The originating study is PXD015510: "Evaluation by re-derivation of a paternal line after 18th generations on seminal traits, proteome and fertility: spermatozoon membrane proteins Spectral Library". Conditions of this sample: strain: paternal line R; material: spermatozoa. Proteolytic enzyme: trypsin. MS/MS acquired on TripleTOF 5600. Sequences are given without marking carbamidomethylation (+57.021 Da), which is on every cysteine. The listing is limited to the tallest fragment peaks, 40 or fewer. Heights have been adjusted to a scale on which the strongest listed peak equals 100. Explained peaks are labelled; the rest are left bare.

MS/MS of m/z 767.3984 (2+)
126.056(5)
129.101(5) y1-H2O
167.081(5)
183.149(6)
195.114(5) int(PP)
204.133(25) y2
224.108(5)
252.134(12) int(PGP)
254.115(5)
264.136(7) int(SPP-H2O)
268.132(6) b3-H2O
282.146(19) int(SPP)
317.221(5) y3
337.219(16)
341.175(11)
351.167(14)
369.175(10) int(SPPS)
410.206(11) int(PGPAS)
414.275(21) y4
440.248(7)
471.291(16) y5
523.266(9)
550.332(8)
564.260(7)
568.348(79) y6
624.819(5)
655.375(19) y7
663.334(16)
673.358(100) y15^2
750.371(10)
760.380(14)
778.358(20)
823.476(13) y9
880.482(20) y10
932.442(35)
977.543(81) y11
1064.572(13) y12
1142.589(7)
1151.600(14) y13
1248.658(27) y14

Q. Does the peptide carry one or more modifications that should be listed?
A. No modification to report.

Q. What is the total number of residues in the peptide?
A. The peptide has 17 residues.

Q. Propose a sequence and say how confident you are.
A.
1. TSPPSSPGPASPGPLGK | 99%